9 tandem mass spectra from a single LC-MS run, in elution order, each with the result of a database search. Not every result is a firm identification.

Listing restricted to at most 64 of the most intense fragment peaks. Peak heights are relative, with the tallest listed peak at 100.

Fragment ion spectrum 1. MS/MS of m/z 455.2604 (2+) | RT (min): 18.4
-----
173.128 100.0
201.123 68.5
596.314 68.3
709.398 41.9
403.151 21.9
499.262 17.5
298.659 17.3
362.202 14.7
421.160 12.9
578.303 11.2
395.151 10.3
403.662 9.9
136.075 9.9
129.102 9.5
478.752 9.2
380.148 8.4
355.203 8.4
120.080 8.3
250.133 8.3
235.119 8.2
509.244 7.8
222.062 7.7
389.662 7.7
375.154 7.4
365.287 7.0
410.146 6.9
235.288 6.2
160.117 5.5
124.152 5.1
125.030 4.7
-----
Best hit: no reliable match

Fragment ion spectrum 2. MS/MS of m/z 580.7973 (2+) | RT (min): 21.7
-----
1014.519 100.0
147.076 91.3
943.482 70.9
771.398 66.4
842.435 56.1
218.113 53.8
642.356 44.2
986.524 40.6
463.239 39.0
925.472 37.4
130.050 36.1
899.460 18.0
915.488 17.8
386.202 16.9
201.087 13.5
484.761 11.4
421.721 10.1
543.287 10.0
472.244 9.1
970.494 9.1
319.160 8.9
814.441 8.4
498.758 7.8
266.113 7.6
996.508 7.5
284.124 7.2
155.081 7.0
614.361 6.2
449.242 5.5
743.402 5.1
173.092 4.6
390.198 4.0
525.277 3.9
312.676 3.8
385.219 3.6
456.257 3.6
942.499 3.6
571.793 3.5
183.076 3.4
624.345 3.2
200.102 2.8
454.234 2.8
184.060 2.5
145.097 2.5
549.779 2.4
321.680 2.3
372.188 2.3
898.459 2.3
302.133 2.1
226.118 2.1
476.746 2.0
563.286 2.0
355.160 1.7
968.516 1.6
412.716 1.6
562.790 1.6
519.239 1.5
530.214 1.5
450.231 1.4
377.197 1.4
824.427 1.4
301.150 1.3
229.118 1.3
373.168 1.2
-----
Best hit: unknown

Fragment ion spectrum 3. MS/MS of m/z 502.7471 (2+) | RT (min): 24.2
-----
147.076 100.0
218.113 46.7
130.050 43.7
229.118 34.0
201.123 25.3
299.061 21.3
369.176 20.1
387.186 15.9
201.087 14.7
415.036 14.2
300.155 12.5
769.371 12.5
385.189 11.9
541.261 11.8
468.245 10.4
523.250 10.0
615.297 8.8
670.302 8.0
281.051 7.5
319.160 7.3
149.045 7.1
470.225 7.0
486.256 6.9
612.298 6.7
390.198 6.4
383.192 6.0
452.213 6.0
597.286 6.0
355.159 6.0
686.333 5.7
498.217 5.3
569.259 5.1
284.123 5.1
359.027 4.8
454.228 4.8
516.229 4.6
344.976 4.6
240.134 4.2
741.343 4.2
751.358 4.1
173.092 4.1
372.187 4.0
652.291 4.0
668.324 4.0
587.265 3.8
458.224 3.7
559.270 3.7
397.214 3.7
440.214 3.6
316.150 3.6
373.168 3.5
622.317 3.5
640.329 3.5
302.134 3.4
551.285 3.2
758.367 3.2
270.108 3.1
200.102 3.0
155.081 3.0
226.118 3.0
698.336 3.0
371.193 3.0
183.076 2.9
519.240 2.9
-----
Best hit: KEEVEENK
ID confidence: 80%
Alternatives: EKEVEENK [5%]; something else [15%]
The peaks leave doubt about the order of one residue pair.
Peaks accounted for under the best match:
-----
147.076 100.0 ?
218.113 46.7 ?
130.050 43.7 ?
229.118 34.0 ?
201.123 25.3 ?
299.061 21.3 ?
369.176 20.1 b3-H2O
387.186 15.9 b3
201.087 14.7 ?
415.036 14.2 ?
300.155 12.5 ?
769.371 12.5 ?
385.189 11.9 ?
541.261 11.8 ?
468.245 10.4 b4-H2O
523.250 10.0 ?
615.297 8.8 b5
670.302 8.0 ?
281.051 7.5 ?
319.160 7.3 ?
149.045 7.1 ?
470.225 7.0 ?
486.256 6.9 b4
612.298 6.7 ?
390.198 6.4 y3
383.192 6.0 ?
452.213 6.0 ?
597.286 6.0 b5-H2O
355.159 6.0 ?
686.333 5.7 ?
498.217 5.3 ?
569.259 5.1 ?
284.123 5.1 ?
359.027 4.8 ?
454.228 4.8 ?
516.229 4.6 ?
344.976 4.6 ?
240.134 4.2 b2-H2O
741.343 4.2 ?
751.358 4.1 ?
173.092 4.1 ?
372.187 4.0 y3-H2O
652.291 4.0 ?
668.324 4.0 ?
587.265 3.8 ?
458.224 3.7 ?
559.270 3.7 ?
397.214 3.7 ?
440.214 3.6 ?
316.150 3.6 ?
373.168 3.5 y3-NH3
622.317 3.5 ?
640.329 3.5 ?
302.134 3.4 ?
551.285 3.2 ?
758.367 3.2 ?
270.108 3.1 ?
200.102 3.0 ?
155.081 3.0 ?
226.118 3.0 ?
698.336 3.0 ?
371.193 3.0 ?
183.076 2.9 ?
519.240 2.9 y4
-----

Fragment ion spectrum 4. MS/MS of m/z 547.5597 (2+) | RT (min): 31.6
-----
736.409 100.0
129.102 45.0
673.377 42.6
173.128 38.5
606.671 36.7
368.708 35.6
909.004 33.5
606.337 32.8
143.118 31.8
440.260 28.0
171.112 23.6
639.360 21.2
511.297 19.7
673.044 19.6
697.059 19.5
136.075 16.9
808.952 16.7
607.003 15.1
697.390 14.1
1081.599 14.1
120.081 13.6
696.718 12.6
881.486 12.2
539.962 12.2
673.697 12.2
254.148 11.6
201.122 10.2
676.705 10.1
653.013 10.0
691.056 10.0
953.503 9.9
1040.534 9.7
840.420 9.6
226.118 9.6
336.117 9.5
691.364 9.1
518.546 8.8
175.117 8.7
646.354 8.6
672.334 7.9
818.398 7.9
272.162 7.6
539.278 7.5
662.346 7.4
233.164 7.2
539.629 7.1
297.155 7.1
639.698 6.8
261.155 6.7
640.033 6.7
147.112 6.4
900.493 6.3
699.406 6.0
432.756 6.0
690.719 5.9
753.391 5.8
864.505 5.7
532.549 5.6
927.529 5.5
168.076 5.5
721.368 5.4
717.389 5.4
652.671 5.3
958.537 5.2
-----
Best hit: no reliable match

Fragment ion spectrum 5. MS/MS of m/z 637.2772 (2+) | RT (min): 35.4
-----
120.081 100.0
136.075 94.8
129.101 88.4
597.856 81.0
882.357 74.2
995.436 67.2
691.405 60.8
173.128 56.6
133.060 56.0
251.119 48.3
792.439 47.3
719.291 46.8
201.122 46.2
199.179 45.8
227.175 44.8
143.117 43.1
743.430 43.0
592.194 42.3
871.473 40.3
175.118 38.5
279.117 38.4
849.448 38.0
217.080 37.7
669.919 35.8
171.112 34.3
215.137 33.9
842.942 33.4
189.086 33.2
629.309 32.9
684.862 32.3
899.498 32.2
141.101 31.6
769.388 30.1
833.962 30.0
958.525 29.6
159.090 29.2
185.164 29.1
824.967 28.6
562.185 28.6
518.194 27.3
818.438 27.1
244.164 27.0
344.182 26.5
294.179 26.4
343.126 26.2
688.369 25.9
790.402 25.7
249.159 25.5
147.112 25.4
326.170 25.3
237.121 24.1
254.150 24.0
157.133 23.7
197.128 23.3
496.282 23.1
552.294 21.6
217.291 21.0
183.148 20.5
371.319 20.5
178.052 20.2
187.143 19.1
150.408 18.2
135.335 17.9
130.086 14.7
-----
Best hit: MFLYADNEDR
ID confidence: 70%
Alternatives: something else [30%]
Peaks accounted for:
-----
120.081 100.0 imm. F
136.075 94.8 imm. Y
129.101 88.4 ?
597.856 81.0 ?
882.357 74.2 y7
995.436 67.2 y8
691.405 60.8 ?
173.128 56.6 ?
133.060 56.0 ?
251.119 48.3 a2
792.439 47.3 ?
719.291 46.8 y6
201.122 46.2 ?
199.179 45.8 ?
227.175 44.8 ?
143.117 43.1 ?
743.430 43.0 ?
592.194 42.3 ?
871.473 40.3 ?
175.118 38.5 y1
279.117 38.4 b2
849.448 38.0 ?
217.080 37.7 ?
669.919 35.8 ?
171.112 34.3 ?
215.137 33.9 ?
842.942 33.4 ?
189.086 33.2 ?
629.309 32.9 ?
684.862 32.3 ?
899.498 32.2 ?
141.101 31.6 ?
769.388 30.1 ?
833.962 30.0 ?
958.525 29.6 ?
159.090 29.2 ?
185.164 29.1 ?
824.967 28.6 ?
562.185 28.6 ?
518.194 27.3 ?
818.438 27.1 ?
244.164 27.0 ?
344.182 26.5 ?
294.179 26.4 ?
343.126 26.2 ?
688.369 25.9 ?
790.402 25.7 ?
249.159 25.5 ?
147.112 25.4 ?
326.170 25.3 ?
237.121 24.1 ?
254.150 24.0 ?
157.133 23.7 ?
197.128 23.3 ?
496.282 23.1 ?
552.294 21.6 ?
217.291 21.0 ?
183.148 20.5 ?
371.319 20.5 ?
178.052 20.2 ?
187.143 19.1 ?
150.408 18.2 ?
135.335 17.9 ?
130.086 14.7 ?
-----

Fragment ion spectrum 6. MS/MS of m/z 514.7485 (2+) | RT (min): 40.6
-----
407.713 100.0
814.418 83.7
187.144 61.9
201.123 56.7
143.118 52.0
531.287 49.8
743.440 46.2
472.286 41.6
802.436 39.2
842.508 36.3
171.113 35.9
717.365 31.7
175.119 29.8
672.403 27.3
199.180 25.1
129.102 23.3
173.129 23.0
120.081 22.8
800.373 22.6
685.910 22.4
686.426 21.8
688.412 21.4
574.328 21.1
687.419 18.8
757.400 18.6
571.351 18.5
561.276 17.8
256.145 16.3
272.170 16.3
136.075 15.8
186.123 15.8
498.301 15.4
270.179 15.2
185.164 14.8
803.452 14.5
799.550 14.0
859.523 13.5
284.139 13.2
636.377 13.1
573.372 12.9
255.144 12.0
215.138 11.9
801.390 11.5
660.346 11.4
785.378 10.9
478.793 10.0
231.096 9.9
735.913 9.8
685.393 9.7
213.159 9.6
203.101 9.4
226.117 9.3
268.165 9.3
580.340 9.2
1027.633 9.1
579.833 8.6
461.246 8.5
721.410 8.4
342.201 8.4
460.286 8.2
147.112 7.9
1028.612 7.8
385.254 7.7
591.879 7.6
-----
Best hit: no reliable match

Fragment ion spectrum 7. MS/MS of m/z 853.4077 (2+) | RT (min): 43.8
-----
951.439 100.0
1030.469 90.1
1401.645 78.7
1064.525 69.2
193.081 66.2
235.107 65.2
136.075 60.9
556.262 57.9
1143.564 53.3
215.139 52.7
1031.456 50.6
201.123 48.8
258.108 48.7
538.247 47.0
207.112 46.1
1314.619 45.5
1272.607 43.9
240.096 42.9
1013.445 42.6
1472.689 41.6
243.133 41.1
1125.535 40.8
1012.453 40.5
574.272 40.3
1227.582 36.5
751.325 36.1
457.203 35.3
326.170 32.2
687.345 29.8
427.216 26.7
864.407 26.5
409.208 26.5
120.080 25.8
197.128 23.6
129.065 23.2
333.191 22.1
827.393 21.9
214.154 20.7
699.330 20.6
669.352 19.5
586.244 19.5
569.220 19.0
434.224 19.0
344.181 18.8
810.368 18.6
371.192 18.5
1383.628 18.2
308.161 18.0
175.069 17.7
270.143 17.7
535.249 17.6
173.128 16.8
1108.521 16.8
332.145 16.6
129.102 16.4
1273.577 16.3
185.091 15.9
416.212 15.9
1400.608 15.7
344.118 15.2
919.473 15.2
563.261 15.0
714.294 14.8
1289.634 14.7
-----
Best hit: TLQQLRQDC[+57.0215]EEASK
ID confidence: 85%
Alternatives: something else [15%]
Formula: C68H116N22O27S; Precursor error: -5.4 ppm; From protein: Cingulin (CGN, Q9P2M7); Protein positions: 689-702; Residues the ladder does not order: T1-L2, Q3-C9, S13-K14
Peaks accounted for:
-----
951.439 100.0 ?
1030.469 90.1 ?
1401.645 78.7 b11
1064.525 69.2 ?
193.081 66.2 ?
235.107 65.2 ?
136.075 60.9 ?
556.262 57.9 ?
1143.564 53.3 b9
215.139 52.7 b2
1031.456 50.6 ?
201.123 48.8 ?
258.108 48.7 ?
538.247 47.0 ?
207.112 46.1 ?
1314.619 45.5 ?
1272.607 43.9 b10
240.096 42.9 ?
1013.445 42.6 ?
1472.689 41.6 b12
243.133 41.1 ?
1125.535 40.8 b9-H2O
1012.453 40.5 ?
574.272 40.3 ?
1227.582 36.5 ?
751.325 36.1 ?
457.203 35.3 ?
326.170 32.2 b3-NH3
687.345 29.8 ?
427.216 26.7 ?
864.407 26.5 ?
409.208 26.5 ?
120.080 25.8 ?
197.128 23.6 b2-H2O
129.065 23.2 ?
333.191 22.1 ?
827.393 21.9 ?
214.154 20.7 ?
699.330 20.6 ?
669.352 19.5 ?
586.244 19.5 ?
569.220 19.0 ?
434.224 19.0 y4
344.181 18.8 ?
810.368 18.6 ?
371.192 18.5 ?
1383.628 18.2 b11-H2O
308.161 18.0 ?
175.069 17.7 ?
270.143 17.7 ?
535.249 17.6 ?
173.128 16.8 ?
1108.521 16.8 ?
332.145 16.6 ?
129.102 16.4 y1-H2O
1273.577 16.3 ?
185.091 15.9 ?
416.212 15.9 y4-H2O
1400.608 15.7 ?
344.118 15.2 ?
919.473 15.2 ?
563.261 15.0 y5
714.294 14.8 ?
1289.634 14.7 ?
-----

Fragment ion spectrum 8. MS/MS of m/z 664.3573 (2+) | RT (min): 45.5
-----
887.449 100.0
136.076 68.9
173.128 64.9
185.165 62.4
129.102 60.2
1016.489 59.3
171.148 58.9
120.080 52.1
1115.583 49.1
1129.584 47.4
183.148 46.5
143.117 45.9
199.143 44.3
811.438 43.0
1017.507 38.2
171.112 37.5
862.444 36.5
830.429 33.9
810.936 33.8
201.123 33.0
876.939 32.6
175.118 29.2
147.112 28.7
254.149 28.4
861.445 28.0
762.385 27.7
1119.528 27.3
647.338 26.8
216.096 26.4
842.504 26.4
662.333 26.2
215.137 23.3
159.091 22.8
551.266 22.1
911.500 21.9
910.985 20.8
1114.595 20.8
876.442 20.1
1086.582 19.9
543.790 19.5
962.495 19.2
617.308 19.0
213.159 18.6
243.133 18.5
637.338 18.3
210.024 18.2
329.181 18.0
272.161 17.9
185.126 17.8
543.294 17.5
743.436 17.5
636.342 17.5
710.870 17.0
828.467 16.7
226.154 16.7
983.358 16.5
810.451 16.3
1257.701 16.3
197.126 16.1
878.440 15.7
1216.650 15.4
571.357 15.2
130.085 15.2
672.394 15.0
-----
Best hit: VVLEGPAPWGFR
ID confidence: 85%
Alternatives: something else [15%]
Formula: C64H94N16O15; Precursor error: -6.3 ppm; From protein: PDZ and LIM domain protein 7 (PDLIM7, Q9NR12); Protein positions: 6-17; Residues the ladder does not order: P6-A7, P8-F11
Peaks accounted for:
-----
887.449 100.0 y8
136.076 68.9 ?
173.128 64.9 ?
185.165 62.4 ?
129.102 60.2 ?
1016.489 59.3 y9
171.148 58.9 a2
120.080 52.1 imm. F
1115.583 49.1 ?
1129.584 47.4 y10
183.148 46.5 ?
143.117 45.9 ?
199.143 44.3 b2
811.438 43.0 ?
1017.507 38.2 ?
171.112 37.5 ?
862.444 36.5 ?
830.429 33.9 y7
810.936 33.8 ?
201.123 33.0 ?
876.939 32.6 ?
175.118 29.2 y1
147.112 28.7 ?
254.149 28.4 ?
861.445 28.0 ?
762.385 27.7 ?
1119.528 27.3 ?
647.338 26.8 ?
216.096 26.4 ?
842.504 26.4 ?
662.333 26.2 y5
215.137 23.3 ?
159.091 22.8 imm. W
551.266 22.1 ?
911.500 21.9 ?
910.985 20.8 ?
1114.595 20.8 ?
876.442 20.1 ?
1086.582 19.9 ?
543.790 19.5 ?
962.495 19.2 ?
617.308 19.0 ?
213.159 18.6 ?
243.133 18.5 ?
637.338 18.3 ?
210.024 18.2 ?
329.181 18.0 ?
272.161 17.9 ?
185.126 17.8 ?
543.294 17.5 ?
743.436 17.5 ?
636.342 17.5 ?
710.870 17.0 ?
828.467 16.7 ?
226.154 16.7 ?
983.358 16.5 ?
810.451 16.3 ?
1257.701 16.3 ?
197.126 16.1 ?
878.440 15.7 ?
1216.650 15.4 ?
571.357 15.2 ?
130.085 15.2 ?
672.394 15.0 ?
-----

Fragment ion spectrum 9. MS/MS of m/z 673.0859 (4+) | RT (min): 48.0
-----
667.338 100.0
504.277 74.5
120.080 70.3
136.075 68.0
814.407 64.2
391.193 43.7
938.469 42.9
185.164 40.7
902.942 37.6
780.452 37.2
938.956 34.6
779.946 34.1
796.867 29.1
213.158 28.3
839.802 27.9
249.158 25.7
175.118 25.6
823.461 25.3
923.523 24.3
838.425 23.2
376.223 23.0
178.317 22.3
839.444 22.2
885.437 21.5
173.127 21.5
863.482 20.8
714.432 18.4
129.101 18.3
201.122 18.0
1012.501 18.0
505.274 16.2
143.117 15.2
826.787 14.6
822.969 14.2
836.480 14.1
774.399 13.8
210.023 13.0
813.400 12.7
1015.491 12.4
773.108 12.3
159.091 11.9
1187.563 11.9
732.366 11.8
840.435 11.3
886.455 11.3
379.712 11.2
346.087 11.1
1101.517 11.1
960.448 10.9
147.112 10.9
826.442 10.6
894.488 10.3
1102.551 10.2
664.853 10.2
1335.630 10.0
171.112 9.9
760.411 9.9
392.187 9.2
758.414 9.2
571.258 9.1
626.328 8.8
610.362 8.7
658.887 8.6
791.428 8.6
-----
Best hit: VLYIDIDIHHGDGVQEAFYLTDR
ID confidence: 90%
Formula: C122H181N31O38; Precursor error: -1.4 ppm; From protein: Histone deacetylase 3 (HDAC3, O15379); Protein positions: 164-186; Residues the ladder does not order: V1-L2, I4-V14, T21-D22
Peaks accounted for:
-----
667.338 100.0 y5
504.277 74.5 y4
120.080 70.3 imm. F
136.075 68.0 imm. Y
814.407 64.2 y6
391.193 43.7 y3
938.469 42.9 b17^2
185.164 40.7 a2
902.942 37.6 b16^2
780.452 37.2 ?
938.956 34.6 ?
779.946 34.1 ?
796.867 29.1 ?
213.158 28.3 b2
839.802 27.9 ?
249.158 25.7 ?
175.118 25.6 y1
823.461 25.3 ?
923.523 24.3 ?
838.425 23.2 b15^2
376.223 23.0 b3
178.317 22.3 ?
839.444 22.2 ?
885.437 21.5 y7
173.127 21.5 ?
863.482 20.8 ?
714.432 18.4 ?
129.101 18.3 ?
201.122 18.0 ?
1012.501 18.0 ?
505.274 16.2 ?
143.117 15.2 ?
826.787 14.6 ?
822.969 14.2 ?
836.480 14.1 ?
774.399 13.8 b14^2
210.023 13.0 ?
813.400 12.7 ?
1015.491 12.4 ?
773.108 12.3 ?
159.091 11.9 ?
1187.563 11.9 ?
732.366 11.8 ?
840.435 11.3 ?
886.455 11.3 ?
379.712 11.2 ?
346.087 11.1 ?
1101.517 11.1 ?
960.448 10.9 ?
147.112 10.9 ?
826.442 10.6 ?
894.488 10.3 ?
1102.551 10.2 ?
664.853 10.2 ?
1335.630 10.0 ?
171.112 9.9 ?
760.411 9.9 ?
392.187 9.2 ?
758.414 9.2 ?
571.258 9.1 ?
626.328 8.8 ?
610.362 8.7 ?
658.887 8.6 ?
791.428 8.6 ?
-----

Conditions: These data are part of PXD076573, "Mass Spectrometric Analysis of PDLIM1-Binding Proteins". Organism: Homo sapiens. Sample details: strain: HTR8/SVneo; material: cell lysate; extract: immunoprecipitation (protein A/G beads), SDS-PAGE. Proteins were digested with trypsin. The instrument was LTQ Orbitrap Elite, and the fragmentation method was HCD.